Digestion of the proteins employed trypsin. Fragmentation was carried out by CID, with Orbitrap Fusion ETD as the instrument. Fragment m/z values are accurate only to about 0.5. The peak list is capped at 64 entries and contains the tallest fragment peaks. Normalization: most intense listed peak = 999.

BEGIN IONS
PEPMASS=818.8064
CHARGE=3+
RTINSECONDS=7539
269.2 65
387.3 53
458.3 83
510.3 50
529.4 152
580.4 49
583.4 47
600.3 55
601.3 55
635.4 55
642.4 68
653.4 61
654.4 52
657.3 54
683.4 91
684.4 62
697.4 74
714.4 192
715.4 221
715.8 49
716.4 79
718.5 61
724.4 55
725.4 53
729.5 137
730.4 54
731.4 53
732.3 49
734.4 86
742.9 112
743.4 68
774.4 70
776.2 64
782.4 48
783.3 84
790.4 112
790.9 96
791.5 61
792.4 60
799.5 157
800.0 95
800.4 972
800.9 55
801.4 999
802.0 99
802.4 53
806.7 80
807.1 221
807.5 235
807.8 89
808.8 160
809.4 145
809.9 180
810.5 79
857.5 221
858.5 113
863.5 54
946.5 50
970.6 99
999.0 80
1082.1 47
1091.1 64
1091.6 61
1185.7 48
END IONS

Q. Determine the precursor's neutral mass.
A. Neutral mass: 2453.397 Da; formula: (m/z − 1.00728) × 3.

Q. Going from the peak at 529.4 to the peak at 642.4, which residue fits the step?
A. With a residue mass of 113.1, leucine or isoleucine (L/I) matches the gap of 113.0.

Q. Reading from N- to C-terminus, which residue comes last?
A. Arginine (R).

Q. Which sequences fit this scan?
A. QYK(+304.21)PVVYSNTIQSLAAIVR
Posterior probability: 99%

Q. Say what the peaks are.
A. y3 +IVR (387.3); y4 +A (458.3); y5 +A (529.4); y6 +L (642.4); y7 +S (729.5); y8 +Q (857.5); y9 +I (970.6); y11 +NT (1185.7); y13(2+) +YS (718.5); b3 +QYK(+304.21) (724.4); b6(2+) +PVV (510.3); b8(2+) +YS (635.4); b10(2+) +NT (742.9); b11(2+) +I (799.5); b12(2+) +Q (863.5); b15(2+) +SLA (999.0); b17(2+) +AI (1091.1); b9-H2O(2+) (683.4); b11-H2O(2+) (790.4); y7+i (730.4); y8+i (858.5)

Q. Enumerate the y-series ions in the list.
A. y3, y4, y5, y6, y7, y8, y9, y11 and y13.

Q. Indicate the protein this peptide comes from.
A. Guanine nucleotide-binding protein G(o) subunit alpha (GNAO1, P09471), residues 68 to 86.